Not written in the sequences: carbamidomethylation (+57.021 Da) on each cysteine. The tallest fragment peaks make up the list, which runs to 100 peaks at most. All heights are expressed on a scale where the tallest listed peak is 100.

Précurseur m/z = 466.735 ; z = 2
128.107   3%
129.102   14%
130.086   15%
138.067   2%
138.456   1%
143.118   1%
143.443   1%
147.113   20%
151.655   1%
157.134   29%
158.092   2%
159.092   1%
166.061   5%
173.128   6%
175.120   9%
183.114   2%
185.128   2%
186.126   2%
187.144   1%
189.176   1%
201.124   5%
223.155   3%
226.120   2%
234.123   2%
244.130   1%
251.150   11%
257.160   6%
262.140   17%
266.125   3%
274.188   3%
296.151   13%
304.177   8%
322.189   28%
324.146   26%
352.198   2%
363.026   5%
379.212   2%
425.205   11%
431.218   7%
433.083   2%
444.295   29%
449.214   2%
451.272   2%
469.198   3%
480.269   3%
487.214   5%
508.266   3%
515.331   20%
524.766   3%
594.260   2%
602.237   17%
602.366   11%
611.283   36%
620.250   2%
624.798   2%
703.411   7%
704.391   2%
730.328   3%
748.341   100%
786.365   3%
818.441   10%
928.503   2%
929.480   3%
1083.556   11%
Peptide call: ALHWYDK [very strong, 99%]
PTMs: none
Molecular formula: C45H61N11O11
Calculated monoisotopic mass: 931.4552 Da
Backbone bonds with an ion: 6 of 6
Measured neutral mass: 931.455 Da
Residues whose order the peaks leave open: none
Assignments: y1-H2O 129.10, y1-NH3 130.09, y1 147.11, a2 157.13, immonium W 159.09, b2 185.13, int(LH-CO) 223.16, y2-H2O 244.13, int(LH) 251.15, y2 262.14, int(HW-CO) 296.15, b3-H2O 304.18, b3 322.19, int(HW) 324.15, y3 425.21, y6++ 431.22, a4 480.27, b4 508.27, y4-NH3 594.26, int(HWYD) 602.24, y4 611.28, y5-H2O 730.33, y5 748.34, b6 786.37

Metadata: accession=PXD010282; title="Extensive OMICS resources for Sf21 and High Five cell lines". The study's record names Spodoptera frugiperda and Trichoplusia ni. Enzyme: trypsin. Fragments with a clear isotope pattern were recalculated as singly charged ions.